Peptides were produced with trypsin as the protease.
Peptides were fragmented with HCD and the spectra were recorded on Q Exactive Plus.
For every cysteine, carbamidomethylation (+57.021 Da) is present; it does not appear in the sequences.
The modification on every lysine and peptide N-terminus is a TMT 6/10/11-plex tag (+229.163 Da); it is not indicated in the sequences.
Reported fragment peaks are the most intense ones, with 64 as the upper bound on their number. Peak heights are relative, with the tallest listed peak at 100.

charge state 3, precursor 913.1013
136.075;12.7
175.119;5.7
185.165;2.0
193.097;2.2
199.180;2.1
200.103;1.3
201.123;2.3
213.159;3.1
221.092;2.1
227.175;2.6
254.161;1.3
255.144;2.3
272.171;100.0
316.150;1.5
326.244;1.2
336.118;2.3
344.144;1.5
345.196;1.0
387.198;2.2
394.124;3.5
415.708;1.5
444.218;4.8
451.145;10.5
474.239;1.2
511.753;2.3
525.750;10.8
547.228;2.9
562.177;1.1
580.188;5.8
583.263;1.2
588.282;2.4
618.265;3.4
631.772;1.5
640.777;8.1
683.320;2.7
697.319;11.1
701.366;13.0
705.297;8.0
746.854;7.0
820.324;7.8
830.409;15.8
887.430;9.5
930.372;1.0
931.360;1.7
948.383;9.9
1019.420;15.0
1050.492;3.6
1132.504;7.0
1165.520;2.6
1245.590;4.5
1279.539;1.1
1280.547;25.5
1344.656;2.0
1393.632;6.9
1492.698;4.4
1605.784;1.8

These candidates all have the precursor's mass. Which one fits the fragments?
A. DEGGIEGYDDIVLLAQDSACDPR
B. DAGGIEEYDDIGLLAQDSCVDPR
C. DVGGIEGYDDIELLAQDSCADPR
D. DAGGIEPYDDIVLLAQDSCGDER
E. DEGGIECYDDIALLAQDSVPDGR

Choice A (DEGGIEGYDDIVLLAQDSACDPR). The b and y ions that match come to 24 for A, 4 for B, 13 for C, 2 for D and 7 for E.

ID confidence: 0.99
Peak assignments:
| m/z | ion |
|---|---|
| 175.119 | y_1 |
| 272.171 | y_2 |
| 387.198 | y_3 |
| 547.228 | y_4 |
| 618.265 | y_5 |
| 705.297 | y_6 |
| 820.324 | y_7 |
| 948.383 | y_8 |
| 1019.420 | y_9 |
| 1132.504 | y_10 |
| 1245.590 | y_11 |
| 1344.656 | y_12 |
| 345.196 | b_1 |
| 474.239 | b_2 |
| 588.282 | b_4 |
| 701.366 | b_5 |
| 830.409 | b_6 |
| 887.430 | b_7 |
| 1050.492 | b_8 |
| 1165.520 | b_9 |
| 1280.547 | b_10 |
| 1393.632 | b_11 |
| 1492.698 | b_12 |
| 1605.784 | b_13 |
| 254.161 | y_2-H2O |
| 255.144 | y_2-NH3 |
| 344.144 | y_6-H2O 2+ |
| 930.372 | y_8-H2O |
| 931.360 | y_8-NH3 |
| 185.165 | int IV-CO |
| 193.097 | int GY-CO |
| 199.180 | int LL-CO |
| 200.103 | int AQ |
| 213.159 | int IV |
| 221.092 | int GY |
| 227.175 | int LL |
| 326.244 | int IVL |
| 336.118 | int GYD |
| 394.124 | int YDD |
| 451.145 | int GYDD |
| 136.075 | Imm-Y |